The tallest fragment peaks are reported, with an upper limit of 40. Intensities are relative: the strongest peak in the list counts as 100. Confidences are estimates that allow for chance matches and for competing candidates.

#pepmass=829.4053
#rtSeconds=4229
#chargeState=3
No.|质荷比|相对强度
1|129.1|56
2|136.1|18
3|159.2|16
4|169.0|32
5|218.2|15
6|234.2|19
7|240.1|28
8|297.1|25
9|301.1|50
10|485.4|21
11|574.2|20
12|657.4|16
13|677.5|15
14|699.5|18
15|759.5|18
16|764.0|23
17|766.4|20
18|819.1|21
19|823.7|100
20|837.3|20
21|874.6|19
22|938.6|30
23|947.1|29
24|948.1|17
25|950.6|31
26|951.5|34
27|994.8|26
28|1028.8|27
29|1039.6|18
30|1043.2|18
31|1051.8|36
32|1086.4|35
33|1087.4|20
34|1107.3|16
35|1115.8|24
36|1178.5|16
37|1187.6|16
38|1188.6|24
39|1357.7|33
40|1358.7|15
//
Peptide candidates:
* QQQNSNIFFLADRTEMLSESK	0.90
Formula: C106H168N30O37S
Monoisotopic mass: 2485.1907 Da
Precursor mass error: +1.3 ppm
Share of listed intensity explained: 37%
Organism: Homo sapiens
Order not fixed by the main ion series: N6-I7, F9-E19, S20-K21
Peak identities:
- 823.7: precursor-H2O^3
- 129.1: y1-H2O
- 1051.8: y18^2
- 950.6: y16^2
- 240.1: b2-NH3
- 994.8: y17^2
- 1115.8: y19^2
- 764.0: y13^2
- 837.3: y14^2
- 234.2: y2
- 1178.5: y10-NH3

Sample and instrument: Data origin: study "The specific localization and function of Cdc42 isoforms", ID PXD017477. The sample derives from Homo sapiens. Experimental condition: strain: HEK; material: cell lysate; extract: GFP-Trap immunoprecipitation, on-bead trypsin/LysC digest; time: 2 days after transfection. Proteins were cut into peptides with trypsin. These are HCD spectra acquired on Orbitrap Fusion. Expect fragment mass errors of up to 0.5 m/z.